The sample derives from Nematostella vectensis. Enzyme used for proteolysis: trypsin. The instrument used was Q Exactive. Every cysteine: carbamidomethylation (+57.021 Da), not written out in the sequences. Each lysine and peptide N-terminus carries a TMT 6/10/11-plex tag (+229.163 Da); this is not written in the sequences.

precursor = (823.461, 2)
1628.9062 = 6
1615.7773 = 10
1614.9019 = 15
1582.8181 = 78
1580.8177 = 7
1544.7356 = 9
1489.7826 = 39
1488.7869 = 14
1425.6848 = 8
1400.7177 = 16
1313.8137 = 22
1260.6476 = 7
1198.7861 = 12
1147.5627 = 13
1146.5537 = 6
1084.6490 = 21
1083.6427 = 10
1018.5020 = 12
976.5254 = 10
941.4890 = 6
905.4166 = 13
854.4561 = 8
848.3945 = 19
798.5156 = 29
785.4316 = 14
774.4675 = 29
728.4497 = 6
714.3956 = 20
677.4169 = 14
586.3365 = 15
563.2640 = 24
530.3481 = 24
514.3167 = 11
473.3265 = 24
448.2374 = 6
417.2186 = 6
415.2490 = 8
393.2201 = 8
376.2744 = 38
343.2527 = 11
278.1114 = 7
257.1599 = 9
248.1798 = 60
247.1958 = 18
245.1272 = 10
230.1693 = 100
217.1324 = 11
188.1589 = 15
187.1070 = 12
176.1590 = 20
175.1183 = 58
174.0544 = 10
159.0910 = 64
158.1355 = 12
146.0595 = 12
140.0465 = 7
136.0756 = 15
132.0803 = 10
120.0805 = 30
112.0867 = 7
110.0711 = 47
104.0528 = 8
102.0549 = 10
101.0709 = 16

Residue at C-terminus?
Arginine (R).

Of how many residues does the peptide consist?
12 residues.

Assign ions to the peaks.
175.12  y1 +R
798.52  y7
1083.64  y10 +LGD
448.24  b1 +W[+31.9898]
563.26  b2 +D
848.39  b5 +LGD
905.42  b6 +G
1018.50  b7 +I
1146.55  b8 +Q
257.16  y2-NH3
101.07  immonium Q
112.09  immonium R-NH3
159.09  immonium W
230.17  whole tag

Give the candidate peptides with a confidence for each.
W[+31.9898]DLGDGIQLIVR
Confidence: 90%

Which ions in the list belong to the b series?
b1, b2, b5, b6, b7 and b8.